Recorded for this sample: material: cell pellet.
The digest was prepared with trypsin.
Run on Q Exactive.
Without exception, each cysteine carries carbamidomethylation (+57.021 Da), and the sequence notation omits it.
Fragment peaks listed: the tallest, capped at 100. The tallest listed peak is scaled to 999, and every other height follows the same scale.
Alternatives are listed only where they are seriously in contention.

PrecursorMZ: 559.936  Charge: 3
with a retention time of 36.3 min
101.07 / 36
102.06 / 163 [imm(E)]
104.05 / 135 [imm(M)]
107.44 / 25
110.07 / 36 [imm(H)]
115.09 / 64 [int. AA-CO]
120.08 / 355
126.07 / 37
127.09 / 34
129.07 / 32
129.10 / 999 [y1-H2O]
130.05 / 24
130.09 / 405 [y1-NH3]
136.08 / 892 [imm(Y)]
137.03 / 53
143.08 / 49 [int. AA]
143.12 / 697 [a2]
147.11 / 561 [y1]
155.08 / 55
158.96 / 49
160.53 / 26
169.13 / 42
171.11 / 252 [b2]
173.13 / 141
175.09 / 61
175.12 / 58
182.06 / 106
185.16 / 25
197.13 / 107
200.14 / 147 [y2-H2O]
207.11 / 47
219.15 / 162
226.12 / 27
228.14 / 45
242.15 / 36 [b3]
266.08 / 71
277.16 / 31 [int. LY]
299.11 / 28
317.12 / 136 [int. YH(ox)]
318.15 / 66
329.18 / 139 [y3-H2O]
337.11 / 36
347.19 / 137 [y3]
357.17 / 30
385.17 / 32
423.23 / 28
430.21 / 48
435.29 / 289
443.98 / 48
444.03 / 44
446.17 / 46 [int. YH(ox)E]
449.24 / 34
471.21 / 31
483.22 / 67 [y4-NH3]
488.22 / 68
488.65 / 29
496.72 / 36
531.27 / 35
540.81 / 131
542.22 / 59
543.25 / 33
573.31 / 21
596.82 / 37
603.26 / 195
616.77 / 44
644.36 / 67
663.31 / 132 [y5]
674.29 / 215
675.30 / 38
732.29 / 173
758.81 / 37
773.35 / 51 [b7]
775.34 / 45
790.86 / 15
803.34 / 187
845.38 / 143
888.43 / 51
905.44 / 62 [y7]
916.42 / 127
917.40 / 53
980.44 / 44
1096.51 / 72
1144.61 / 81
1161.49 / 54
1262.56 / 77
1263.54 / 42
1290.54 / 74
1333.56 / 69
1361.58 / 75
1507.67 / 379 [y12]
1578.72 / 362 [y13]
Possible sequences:
1) VAAMREDELYH(ox)EAK (medium, 65%)
2) anything else (very low, 35%)